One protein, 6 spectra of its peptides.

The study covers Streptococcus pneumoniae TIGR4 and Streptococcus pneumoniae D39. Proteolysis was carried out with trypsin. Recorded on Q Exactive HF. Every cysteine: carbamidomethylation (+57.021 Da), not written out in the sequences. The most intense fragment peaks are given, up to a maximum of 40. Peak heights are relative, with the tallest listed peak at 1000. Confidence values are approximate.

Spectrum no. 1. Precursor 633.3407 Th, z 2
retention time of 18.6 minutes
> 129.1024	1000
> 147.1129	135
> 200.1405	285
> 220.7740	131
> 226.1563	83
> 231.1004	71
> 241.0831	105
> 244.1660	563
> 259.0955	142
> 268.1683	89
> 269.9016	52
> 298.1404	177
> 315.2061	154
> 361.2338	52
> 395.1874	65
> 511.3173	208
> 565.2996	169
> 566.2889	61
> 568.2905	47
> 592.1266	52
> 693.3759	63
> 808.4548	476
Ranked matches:
1. EEAKPAEPVAPK [0.99]
Fragment assignments:
y1	147.1129
y2	244.1660
y3	315.2061
y5	511.3173
y8	808.4548
b2	259.0955
y1-H2O	129.1024
y2-H2O	226.1563
b2-H2O	241.0831
a2	231.1004
internal-AK	200.1405
internal-PVA	268.1683
internal-PAE	298.1404
internal-PAEPVA	565.2996

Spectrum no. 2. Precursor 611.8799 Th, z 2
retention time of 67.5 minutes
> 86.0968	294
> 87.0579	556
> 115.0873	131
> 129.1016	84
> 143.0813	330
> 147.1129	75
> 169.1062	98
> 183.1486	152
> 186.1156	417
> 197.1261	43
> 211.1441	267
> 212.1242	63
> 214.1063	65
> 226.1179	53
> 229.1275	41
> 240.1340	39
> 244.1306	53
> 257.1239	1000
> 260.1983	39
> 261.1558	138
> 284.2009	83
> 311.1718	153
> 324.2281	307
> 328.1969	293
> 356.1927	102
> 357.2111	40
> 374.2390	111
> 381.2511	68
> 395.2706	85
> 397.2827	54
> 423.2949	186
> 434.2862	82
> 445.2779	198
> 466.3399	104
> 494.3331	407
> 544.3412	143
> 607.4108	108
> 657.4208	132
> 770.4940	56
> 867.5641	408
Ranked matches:
1. AANVPIIVAINK [0.99]
Fragment assignments:
y1	147.1129
y2	261.1558
y3	374.2390
y4	445.2779
y5	544.3412
y8	867.5641
y8 2+	434.2862
b2	143.0813
b3	257.1239
b4	356.1927
y1-H2O	129.1016
y2-NH3	244.1306
y3-NH3	357.2111
a2	115.0873
a3	229.1275
a4	328.1969
internal-PI-CO	183.1486
internal-VP	197.1261
internal-PI	211.1441
internal-NVP	311.1718
internal-PII	324.2281
internal-IIVA	397.2827
internal-VPII	423.2949
internal-PIIVA	494.3331
immonium L/I	86.0968

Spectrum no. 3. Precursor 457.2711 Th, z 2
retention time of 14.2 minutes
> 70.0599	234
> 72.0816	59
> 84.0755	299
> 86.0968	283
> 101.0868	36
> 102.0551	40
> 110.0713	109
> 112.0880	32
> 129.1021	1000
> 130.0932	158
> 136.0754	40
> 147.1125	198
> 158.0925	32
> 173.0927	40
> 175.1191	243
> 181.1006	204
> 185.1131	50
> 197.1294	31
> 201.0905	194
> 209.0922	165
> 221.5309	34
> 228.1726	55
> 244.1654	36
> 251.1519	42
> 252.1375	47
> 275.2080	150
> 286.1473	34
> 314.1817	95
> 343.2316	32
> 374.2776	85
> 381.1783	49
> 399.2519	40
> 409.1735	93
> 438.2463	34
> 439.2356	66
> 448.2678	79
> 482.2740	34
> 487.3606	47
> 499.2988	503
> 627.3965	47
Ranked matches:
1. EPAEIVKK [0.98]
Fragment assignments:
y1	147.1125
y2	275.2080
y3	374.2776
y4	487.3606
y1-H2O	129.1021
b2-H2O	209.0922
b4-H2O	409.1735
a1	102.0551
prec-H2O 2+	448.2678
immonium V	72.0816
immonium L/I	86.0968

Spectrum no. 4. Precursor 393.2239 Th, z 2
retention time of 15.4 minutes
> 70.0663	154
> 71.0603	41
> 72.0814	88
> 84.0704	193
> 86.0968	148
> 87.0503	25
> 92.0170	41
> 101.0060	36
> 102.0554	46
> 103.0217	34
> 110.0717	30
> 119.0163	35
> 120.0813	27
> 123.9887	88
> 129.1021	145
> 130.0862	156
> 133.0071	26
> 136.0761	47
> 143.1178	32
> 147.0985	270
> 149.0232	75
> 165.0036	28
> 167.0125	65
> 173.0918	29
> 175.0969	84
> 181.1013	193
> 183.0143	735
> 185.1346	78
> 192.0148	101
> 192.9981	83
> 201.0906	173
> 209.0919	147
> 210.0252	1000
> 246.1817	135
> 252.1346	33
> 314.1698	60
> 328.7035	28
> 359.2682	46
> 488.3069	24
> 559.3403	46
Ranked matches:
1. EPAEIVK [0.99]
Fragment assignments:
y2	246.1817
y3	359.2682
y4	488.3069
y5	559.3403
y6 2+	328.7035
y1-H2O	129.1021
y1-NH3	130.0862
b2-H2O	209.0919
a1	102.0554
internal-AEI	314.1698
immonium P	70.0663
immonium V	72.0814
immonium L/I	86.0968

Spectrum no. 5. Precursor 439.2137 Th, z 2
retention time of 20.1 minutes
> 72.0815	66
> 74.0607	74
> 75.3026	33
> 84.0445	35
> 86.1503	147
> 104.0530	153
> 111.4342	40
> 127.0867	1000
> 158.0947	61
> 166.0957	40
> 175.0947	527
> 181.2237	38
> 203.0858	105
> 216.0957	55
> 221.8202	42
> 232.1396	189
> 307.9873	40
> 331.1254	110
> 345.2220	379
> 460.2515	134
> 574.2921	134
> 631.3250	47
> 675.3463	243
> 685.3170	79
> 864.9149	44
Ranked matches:
1. AMTNDLGR [0.99]
Fragment assignments:
y2	232.1396
y3	345.2220
y4	460.2515
y5	574.2921
y6	675.3463
b2	203.0858
y1-NH3	158.0947
internal-TND	331.1254
immonium T	74.0607
immonium M	104.0530

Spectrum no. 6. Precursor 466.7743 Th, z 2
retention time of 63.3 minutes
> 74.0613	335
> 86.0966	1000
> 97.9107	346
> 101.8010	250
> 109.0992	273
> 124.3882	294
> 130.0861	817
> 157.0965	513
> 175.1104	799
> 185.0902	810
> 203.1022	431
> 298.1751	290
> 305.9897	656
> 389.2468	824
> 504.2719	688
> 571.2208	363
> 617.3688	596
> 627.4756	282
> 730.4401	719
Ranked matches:
1. TTLLDTLR [0.99]
Fragment assignments:
y3	389.2468
y4	504.2719
y5	617.3688
y6	730.4401
b2	203.1022
b2-H2O	185.0902
b3-H2O	298.1751
a1	74.0613
a2	175.1104
immonium L/I	86.0966

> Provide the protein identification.
Translation initiation factor IF-2 (infB, Q04LW0, Streptococcus pneumoniae).

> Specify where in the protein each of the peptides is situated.
EEAKPAEPVAPK (86-97), EPAEIVK (367-373), EPAEIVKK (367-374), TTLLDTLR (448-455), AANVPIIVAINK (531-542), AMTNDLGR (651-658).

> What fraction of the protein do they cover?
They account for 48 of the protein's 930 residues (5%).